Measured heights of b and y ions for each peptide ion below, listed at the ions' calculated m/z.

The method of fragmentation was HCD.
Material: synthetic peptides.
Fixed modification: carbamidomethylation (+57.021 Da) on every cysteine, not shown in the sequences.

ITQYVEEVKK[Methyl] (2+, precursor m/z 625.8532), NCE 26
569.311, 100.0% (y9 2+)
908.509, 78.0% (y7)
518.787, 58.0% (y8 2+)
1036.567, 54.0% (y8)
745.445, 38.0% (y6)
646.377, 29.0% (y5)
215.139, 28.0% (b2)
1137.615, 15.0% (y9)
343.198, 11.0% (b3)
161.128, 10.0% (y1)
506.261, 10.0% (b4)
517.334, 5.0% (y4)
289.223, 4.0% (y2)
388.292, 3.0% (y3)

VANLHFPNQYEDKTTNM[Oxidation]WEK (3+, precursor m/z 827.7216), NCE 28
900.399, 100.0% (y14 2+)
1042.463, 92.3% (y16 2+)
973.933, 84.6% (y15 2+)
682.367, 69.2% (b6)
285.156, 61.5% (b3)
535.299, 53.9% (b5)
925.408, 46.1% (y7)
1010.465, 30.8% (b17 2+)
1168.530, 30.8% (y9)
147.113, 23.1% (y1)
398.240, 23.1% (b4)
527.255, 23.1% (y8 2+)
584.769, 23.1% (y9 2+)
824.361, 23.1% (y6)
1021.521, 23.1% (b9)
171.113, 15.4% (b2)
276.155, 15.4% (y2)
462.235, 15.4% (y3)
511.264, 15.4% (b9 2+)
1297.573, 15.4% (y10)
1313.627, 15.4% (b11)
1428.654, 15.4% (b12)
649.290, 7.7% (y10 2+)
829.402, 7.7% (b14 2+)
851.872, 7.7% (y13 2+)
1053.503, 7.7% (y8)
1099.005, 7.7% (y17 2+)
1103.505, 7.7% (b18 2+)
1184.585, 7.7% (b10)

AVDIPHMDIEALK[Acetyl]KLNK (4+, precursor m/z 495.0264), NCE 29
526.961, 100.0% (y13 3+)
789.937, 61.0% (y13 2+)
171.113, 19.0% (b2)
602.998, 19.0% (y15 3+)
741.411, 18.0% (y12 2+)
494.610, 15.0% (y12 3+)
672.881, 15.0% (y11 2+)
672.440, 12.0% (y5)
428.784, 8.0% (y7 2+)
502.335, 7.0% (y4)
856.561, 7.0% (y7)
564.655, 6.0% (y14 3+)
636.020, 6.0% (y16 3+)
785.524, 6.0% (y6)
147.113, 5.0% (y1)
261.156, 5.0% (y2)
286.140, 4.0% (b3)
374.240, 3.0% (y3)
393.266, 3.0% (y6 2+)
493.306, 3.0% (y8 2+)
549.848, 3.0% (y9 2+)
607.361, 3.0% (y10 2+)
985.604, 3.0% (y8)
1344.755, 3.0% (y11)
336.724, 2.0% (y5 2+)
1213.715, 1.0% (y10)

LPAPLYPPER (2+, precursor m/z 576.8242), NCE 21
436.237, 100.0% (y7 2+)
520.282, 94.0% (y9 2+)
871.467, 79.0% (y7)
282.181, 59.0% (b3)
498.267, 53.0% (y4)
471.756, 51.0% (y8 2+)
211.144, 36.0% (b2)
942.504, 35.0% (y8)
655.381, 25.0% (b6)
661.330, 18.0% (y5)
492.318, 7.0% (b5)
774.414, 6.0% (y6)
175.119, 5.0% (y1)
379.234, 5.0% (b4)
1039.557, 4.0% (y9)
978.529, 3.0% (b9)
401.214, 2.0% (y3)